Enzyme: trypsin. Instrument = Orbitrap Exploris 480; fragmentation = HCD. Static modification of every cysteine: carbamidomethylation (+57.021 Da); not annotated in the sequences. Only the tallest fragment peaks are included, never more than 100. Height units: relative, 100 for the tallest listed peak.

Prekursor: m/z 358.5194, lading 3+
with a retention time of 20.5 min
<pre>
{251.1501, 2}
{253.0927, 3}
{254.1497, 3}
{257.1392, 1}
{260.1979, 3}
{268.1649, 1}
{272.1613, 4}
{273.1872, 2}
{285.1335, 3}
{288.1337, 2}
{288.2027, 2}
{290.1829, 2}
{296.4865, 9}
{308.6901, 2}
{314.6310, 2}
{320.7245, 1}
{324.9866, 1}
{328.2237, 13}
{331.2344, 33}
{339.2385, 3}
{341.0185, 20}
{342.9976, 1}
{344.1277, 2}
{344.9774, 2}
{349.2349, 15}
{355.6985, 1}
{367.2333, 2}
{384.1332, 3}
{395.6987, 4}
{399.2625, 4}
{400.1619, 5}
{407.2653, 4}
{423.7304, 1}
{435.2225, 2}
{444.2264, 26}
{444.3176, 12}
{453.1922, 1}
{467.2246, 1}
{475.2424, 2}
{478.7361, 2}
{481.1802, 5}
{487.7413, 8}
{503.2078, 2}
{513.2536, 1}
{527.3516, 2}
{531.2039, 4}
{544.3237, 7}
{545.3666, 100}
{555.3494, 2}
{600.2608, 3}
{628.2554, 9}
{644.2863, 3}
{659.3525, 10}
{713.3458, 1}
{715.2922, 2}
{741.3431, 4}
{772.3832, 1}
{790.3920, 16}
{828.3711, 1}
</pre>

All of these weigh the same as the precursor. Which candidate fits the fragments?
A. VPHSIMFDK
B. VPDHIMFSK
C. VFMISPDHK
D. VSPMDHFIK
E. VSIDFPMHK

Candidate D.

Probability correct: 99%
Ions assigned: 260.1979 -> y2, 296.4865 -> y7^3, 344.1277 -> internal PMD, 384.1332 -> internal MDH, 395.6987 -> y6^2, 400.1619 -> internal DHF, 407.2653 -> y3, 435.2225 -> y7-H2O^2, 444.2264 -> y7^2, 478.7361 -> y8-H2O^2, 487.7413 -> y8^2, 531.2039 -> internal MDHF, 544.3237 -> y4, 628.2554 -> internal PMDHF, 659.3525 -> y5, 741.3431 -> internal PMDHFI, 772.3832 -> y6-H2O, 790.3920 -> y6